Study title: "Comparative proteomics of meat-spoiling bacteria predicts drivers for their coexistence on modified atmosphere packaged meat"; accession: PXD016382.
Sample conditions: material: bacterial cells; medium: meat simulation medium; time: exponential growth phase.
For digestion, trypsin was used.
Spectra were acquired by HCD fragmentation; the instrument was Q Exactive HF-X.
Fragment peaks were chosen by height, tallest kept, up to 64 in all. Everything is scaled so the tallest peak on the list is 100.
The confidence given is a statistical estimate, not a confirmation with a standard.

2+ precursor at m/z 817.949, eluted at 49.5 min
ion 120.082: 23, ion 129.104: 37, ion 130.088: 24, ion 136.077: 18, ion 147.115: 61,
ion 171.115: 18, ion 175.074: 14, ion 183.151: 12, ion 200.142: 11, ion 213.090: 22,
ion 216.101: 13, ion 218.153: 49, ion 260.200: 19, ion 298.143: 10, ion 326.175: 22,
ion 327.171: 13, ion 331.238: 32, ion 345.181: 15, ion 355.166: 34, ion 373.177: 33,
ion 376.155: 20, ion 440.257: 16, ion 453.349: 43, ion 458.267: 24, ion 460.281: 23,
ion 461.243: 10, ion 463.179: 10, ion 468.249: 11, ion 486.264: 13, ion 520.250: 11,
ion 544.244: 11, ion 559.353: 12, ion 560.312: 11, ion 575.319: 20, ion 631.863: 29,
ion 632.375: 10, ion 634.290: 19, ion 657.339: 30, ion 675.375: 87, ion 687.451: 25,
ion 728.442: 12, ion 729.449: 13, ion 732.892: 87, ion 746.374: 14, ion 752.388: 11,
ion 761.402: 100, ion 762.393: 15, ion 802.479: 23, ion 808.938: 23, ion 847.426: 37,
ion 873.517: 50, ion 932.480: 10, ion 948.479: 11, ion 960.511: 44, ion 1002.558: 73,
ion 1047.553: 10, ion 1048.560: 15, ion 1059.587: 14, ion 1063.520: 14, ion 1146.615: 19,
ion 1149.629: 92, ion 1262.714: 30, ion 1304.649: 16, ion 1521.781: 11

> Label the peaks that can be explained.
147.12 [y1], 218.15 [y2], 331.24 [y3], 460.28 [y4], 559.35 [y5], 687.45 [y6], 802.48 [y7], 873.52 [y8], 1002.56 [y9], 1149.63 [y10], 575.32 [y10++], 1262.71 [y11], 631.86 [y11++], 675.38 [y12++], 732.89 [y13++], 761.40 [y14++], 171.12 [b2], 373.18 [b4], 486.26 [b5], 1304.65 [b12], 129.10 [y1-H2O], 130.09 [y1-NH3], 200.14 [y2-H2O], 355.17 [b4-H2O], 468.25 [b5-H2O], 345.18 [a4], 458.27 [a5], 808.94 [p-H2O++], 461.24 [int(LFEA)], 120.08 [F immonium]

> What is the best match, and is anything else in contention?
* IGN(deam)SLFEADKVELAK (prob. 99%)

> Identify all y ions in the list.
y1, y2, y3, y4, y5, y6, y7, y8, y9, y10, y11, y12, y13 and y14.